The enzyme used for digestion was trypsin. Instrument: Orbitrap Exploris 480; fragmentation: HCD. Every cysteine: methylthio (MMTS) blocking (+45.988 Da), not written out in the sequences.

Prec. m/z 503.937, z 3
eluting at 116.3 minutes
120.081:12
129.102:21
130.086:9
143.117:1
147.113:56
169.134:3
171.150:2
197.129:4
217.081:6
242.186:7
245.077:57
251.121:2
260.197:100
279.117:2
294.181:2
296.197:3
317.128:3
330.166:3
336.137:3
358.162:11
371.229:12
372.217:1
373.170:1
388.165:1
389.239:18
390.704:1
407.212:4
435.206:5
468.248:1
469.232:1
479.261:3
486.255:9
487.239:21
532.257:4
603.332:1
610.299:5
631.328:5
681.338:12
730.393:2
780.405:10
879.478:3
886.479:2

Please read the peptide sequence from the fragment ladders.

Given a precursor m/z of 503.937 and a charge of 3+, the neutral mass equals 1508.789 Da.

For the y series, read from the C-terminus and start from water plus a proton (19.018):
y1 147.113: +128.095 = K
y2 294.181: +147.068 = F
y4 479.261: +185.080 = tentatively A + N, or G + Q, order unknown
y5 610.299: +131.038 = M
y6 681.338: +71.039 = A
y7 780.405: +99.067 = V
y8 879.478: +99.073 = V
Delta (MH+ - last y): 630.32 = an unassigned stretch

b series | from N-terminus | start H+ (1.007):
b2 279.117: +278.110 = tentatively D + Y, or F + M, order unknown
b3 336.137: +57.020 = G
b4 435.206: +99.069 = V
b5 532.257: +97.051 = P
b6 631.328: +99.071 = V
b7 730.393: +99.065 = V

Sequence with mass gaps: [278.110]GVPVVVAM[185.080]FK.

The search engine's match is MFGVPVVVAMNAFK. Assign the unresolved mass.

MF weighs 278.109, for the gap of 278.110.
NA weighs 185.080, for the gap of 185.080.
Peptide mass: 1508.788 Da (calculated).

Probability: 99%
Ions assigned: 147.11 [y1], 129.10 [y1-H2O], 681.34 [y6], 120.08 [imm. F], 780.41 [y7], 130.09 [y1-NH3], 435.21 [b4], 631.33 [b6], 610.30 [y5], 532.26 [b5], 407.21 [a4], 479.26 [y4], 336.14 [b3], 317.13 [AMN internal], 879.48 [y8], 296.20 [VPV internal], 730.39 [b7], 294.18 [y2], 279.12 [b2], 251.12 [a2], 603.33 [a6], 390.70 [y7^2], 388.17 [AMNA internal]